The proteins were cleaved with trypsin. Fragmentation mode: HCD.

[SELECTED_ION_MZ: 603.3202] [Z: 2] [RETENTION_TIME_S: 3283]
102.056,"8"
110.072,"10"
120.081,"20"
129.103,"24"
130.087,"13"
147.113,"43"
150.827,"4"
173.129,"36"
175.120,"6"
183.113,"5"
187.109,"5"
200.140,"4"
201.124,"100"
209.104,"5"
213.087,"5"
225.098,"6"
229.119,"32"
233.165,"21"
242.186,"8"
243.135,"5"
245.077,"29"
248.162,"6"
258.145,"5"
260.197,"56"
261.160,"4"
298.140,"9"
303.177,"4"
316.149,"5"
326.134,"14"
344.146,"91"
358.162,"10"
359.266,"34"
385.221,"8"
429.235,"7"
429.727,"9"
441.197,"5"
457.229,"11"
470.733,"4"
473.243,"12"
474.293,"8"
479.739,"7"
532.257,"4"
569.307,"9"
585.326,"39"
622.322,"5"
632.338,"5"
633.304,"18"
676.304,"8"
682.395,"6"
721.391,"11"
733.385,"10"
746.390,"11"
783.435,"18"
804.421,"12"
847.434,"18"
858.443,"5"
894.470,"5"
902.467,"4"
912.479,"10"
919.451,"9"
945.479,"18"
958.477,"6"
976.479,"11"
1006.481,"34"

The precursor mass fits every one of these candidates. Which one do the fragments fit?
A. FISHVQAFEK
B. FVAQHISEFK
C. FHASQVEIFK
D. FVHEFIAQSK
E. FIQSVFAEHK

A, peptide FISHVQAFEK.

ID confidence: 99%
Peak labels:
147.113	y1 +K
622.322	y5
721.391	y6 +V
858.443	y7 +H
429.727	y7++
945.479	y8 +S
473.243	y8++
261.160	b2 +FI
129.103	y1-H2O
130.087	y1-NH3
258.145	y2-H2O
912.479	b8-H2O
457.229	b8-NH3++
233.165	a2
102.056	Imm-E
110.072	Imm-H
120.081	Imm-F